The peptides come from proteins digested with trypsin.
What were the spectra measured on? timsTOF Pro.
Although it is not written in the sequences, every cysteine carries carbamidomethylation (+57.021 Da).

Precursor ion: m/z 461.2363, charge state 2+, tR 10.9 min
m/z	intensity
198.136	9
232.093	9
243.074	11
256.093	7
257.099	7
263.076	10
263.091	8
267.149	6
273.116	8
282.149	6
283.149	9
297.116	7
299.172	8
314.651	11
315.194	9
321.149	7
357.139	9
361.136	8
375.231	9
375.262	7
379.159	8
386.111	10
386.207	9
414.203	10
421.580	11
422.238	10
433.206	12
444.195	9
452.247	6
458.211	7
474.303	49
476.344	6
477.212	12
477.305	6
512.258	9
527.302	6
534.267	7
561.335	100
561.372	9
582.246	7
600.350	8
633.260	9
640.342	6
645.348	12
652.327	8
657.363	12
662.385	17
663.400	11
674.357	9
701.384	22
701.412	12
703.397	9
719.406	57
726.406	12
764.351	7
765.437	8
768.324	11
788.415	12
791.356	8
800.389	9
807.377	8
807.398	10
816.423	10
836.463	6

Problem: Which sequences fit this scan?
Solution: SDGTSVISR - confident

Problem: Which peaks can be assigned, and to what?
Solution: a3 = 232.093; b4 = 361.136; y3 = 375.231; y4 = 474.303; y5 = 561.335; y6 = 662.385; y7 = 719.406; y8-H2O = 816.423

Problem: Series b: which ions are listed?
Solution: b4.

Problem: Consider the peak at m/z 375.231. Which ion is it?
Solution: Peak m/z 375.231 -> y3: the last 3 residues (ISR), charge 1+.